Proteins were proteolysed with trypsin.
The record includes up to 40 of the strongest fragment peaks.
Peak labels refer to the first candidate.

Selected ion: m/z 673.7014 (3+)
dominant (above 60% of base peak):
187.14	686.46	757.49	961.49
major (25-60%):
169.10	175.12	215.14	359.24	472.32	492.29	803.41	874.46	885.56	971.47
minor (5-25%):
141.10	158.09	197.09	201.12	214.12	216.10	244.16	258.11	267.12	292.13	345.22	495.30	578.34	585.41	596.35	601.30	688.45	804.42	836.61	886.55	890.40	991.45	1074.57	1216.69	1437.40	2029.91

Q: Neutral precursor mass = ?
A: By the relation M = (m/z − 1.00728) × 3, M is 2018.082 Da.

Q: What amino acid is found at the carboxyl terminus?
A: It is arginine (R).

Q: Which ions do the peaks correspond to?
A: int PA-CO 141.10, y1-NH3 158.09, int PA 169.10, y1 175.12, a2 187.14, b2 215.14, int TN 216.10, int YQ 292.13, y3 359.24, y4 472.32, y5 585.41, y6 686.46, y7 757.49, b9 803.41, b9 isotope 804.42, y8 885.56, y8 isotope 886.55, b11 971.47, y11 1216.69

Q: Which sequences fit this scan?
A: TLAGGTTNSPAYQATLLALR (high)

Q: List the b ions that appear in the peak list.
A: b2, b9 and b11.

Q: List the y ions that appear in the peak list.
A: y1, y3, y4, y5, y6, y7, y8 and y11.

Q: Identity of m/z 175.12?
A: That peak, m/z 175.12, is y1: the last residue (R), charge 1+.

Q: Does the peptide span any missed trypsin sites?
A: No.